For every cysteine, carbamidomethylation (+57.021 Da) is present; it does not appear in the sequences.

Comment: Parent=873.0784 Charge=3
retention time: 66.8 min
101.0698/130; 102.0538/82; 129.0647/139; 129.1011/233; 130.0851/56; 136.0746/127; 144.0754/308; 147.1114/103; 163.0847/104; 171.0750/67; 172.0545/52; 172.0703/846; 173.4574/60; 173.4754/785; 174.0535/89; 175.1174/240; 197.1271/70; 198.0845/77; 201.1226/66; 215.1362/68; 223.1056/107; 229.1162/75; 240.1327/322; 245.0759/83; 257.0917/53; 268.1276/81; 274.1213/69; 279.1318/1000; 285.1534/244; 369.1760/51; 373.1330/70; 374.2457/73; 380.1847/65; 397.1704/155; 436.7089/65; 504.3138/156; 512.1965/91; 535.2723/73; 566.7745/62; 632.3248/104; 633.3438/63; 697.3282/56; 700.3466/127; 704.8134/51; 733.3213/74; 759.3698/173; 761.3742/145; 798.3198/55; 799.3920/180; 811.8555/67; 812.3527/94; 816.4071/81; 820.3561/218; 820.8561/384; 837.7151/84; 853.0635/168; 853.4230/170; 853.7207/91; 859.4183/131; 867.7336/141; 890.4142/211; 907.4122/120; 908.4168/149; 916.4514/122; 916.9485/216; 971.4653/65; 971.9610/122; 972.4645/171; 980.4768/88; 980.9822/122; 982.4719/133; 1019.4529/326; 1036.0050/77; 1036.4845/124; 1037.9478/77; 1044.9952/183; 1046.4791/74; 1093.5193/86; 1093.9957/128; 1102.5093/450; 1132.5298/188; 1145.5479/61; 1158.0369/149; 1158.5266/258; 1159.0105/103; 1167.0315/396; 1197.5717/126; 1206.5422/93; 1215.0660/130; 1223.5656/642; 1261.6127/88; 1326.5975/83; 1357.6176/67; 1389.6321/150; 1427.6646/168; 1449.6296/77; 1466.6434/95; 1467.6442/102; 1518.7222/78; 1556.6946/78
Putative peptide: (carb)-QLEDEQNSLKEQLEEEEEAKR
How sure: more likely than not
Other contenders: nothing close
Precursor neutral mass: 2616.213 Da
Explained peaks: 175.12 -> y1, 374.25 -> y3, 632.32 -> y5, 761.37 -> y6, 890.41 -> y7, 1019.45 -> y8, 1132.53 -> y9, 566.77 -> y9^2, 1389.63 -> y11, 759.37 -> y12^2, 859.42 -> y14^2, 916.45 -> y15^2, 980.48 -> y16^2, 1045.00 -> y17^2, 1102.51 -> y18^2, 1167.03 -> y19^2, 1223.57 -> y20^2, 172.07 -> b1, 285.15 -> b2, 1357.62 -> b11, 436.71 -> y7-H2O^2, 971.47 -> y16-H2O^2, 971.96 -> y16-NH3^2, 1036.01 -> y17-H2O^2, 1036.48 -> y17-NH3^2, 1093.52 -> y18-H2O^2, 1094.00 -> y18-NH3^2, 1158.04 -> y19-H2O^2, 1158.53 -> y19-NH3^2, 1215.07 -> y20-NH3^2, 268.13 -> b2-NH3, 397.17 -> b3-NH3, 512.20 -> b4-NH3, 1467.64 -> b12-H2O, 144.08 -> a1, 201.12 -> int SL, 245.08 -> int ED, 373.13 -> int DEQ, 101.07 -> imm. Q, 102.05 -> imm. E, 916.95 -> y15^2 isotope, 972.46 -> y16-NH3^2 isotope, 980.98 -> y16^2 isotope

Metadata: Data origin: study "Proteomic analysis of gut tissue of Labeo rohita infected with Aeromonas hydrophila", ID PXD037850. The sample derives from Labeo rohita. Proteins were digested with trypsin. For these measurements the instrument was Orbitrap Fusion and fragmentation was done by HCD.